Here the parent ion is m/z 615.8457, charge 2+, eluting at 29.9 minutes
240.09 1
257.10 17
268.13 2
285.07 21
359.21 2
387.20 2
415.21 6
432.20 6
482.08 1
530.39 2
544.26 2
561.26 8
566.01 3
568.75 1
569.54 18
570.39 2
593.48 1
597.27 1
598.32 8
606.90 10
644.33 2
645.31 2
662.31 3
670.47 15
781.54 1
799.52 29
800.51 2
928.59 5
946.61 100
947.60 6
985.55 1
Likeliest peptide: [+57.0215]-NLFETPILAR
Estimated confidence: favoured
Observed mass: 1229.677 Da
Ions assigned: a2 (257.10), b2 (285.07), b3-NH3 (415.21), b3 (432.20), b4 (561.26), y5 (569.54), y5 13C (570.39), prec-H2O^2 (606.90), b5 (662.31), y6 (670.47), y7 (799.52), y7 13C (800.51), y8-H2O (928.59), y8 (946.61), y8 13C (947.60), b8 (985.55)

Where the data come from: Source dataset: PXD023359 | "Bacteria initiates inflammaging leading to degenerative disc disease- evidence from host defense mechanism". The specimen is from Homo sapiens. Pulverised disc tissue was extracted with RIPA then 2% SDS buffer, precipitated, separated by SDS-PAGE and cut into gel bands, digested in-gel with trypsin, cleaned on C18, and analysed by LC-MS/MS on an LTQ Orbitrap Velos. Recorded for this sample: clinical group: degenerated disc. The peptides come from proteins digested with trypsin. For these measurements the instrument was LTQ Orbitrap Velos and fragmentation was done by CID. Expect fragment mass errors of up to 0.5 m/z.